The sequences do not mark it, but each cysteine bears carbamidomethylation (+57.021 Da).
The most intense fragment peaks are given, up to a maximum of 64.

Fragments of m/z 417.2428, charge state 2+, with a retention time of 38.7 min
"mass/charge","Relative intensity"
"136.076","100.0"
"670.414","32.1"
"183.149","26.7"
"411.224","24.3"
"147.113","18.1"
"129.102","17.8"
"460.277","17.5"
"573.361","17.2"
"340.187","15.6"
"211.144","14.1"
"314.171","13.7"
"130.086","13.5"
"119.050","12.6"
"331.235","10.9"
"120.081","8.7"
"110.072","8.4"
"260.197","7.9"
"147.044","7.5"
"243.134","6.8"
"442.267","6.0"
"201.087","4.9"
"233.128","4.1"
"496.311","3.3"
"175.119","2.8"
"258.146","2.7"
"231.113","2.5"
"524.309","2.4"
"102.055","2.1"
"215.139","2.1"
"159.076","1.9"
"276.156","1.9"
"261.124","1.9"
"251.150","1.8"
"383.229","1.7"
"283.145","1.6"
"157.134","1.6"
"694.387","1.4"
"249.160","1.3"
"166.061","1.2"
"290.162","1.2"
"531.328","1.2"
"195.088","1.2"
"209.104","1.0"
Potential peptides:
1) YPIEALK (99%)
Modified residues: none; Chemical formula: C40H64N8O11; Calculated monoisotopic mass: 832.4695 Da; Mass error: +1.9 ppm; Bond coverage: 6 of 6; Precursor neutral mass: 832.471 Da; Order not fixed by the main ion series: none
Annotated peaks:
| m/z | ion |
|---|---|
| 102.06 | imm(E) |
| 129.10 | y1-H2O |
| 130.09 | y1-NH3 |
| 136.08 | imm(Y) |
| 147.11 | y1 |
| 183.15 | internal PI-CO |
| 201.09 | internal EA |
| 211.14 | internal PI |
| 215.14 | internal IE-CO |
| 233.13 | a2 |
| 243.13 | internal IE |
| 260.20 | y2 |
| 261.12 | b2 |
| 314.17 | internal IEA |
| 331.24 | y3 |
| 340.19 | internal PIE |
| 411.22 | internal PIEA |
| 442.27 | y4-H2O |
| 460.28 | y4 |
| 524.31 | internal PIEAL |
| 573.36 | y5 |
| 670.41 | y6 |

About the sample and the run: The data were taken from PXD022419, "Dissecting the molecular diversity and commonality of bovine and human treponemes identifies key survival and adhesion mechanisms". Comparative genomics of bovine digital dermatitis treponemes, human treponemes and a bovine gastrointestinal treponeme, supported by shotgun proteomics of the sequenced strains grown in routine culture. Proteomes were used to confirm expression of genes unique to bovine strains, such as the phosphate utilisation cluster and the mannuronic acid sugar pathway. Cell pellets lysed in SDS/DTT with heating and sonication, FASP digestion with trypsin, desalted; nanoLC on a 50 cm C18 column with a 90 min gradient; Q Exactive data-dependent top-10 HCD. For digestion, trypsin was used. These spectra were measured on Q Exactive.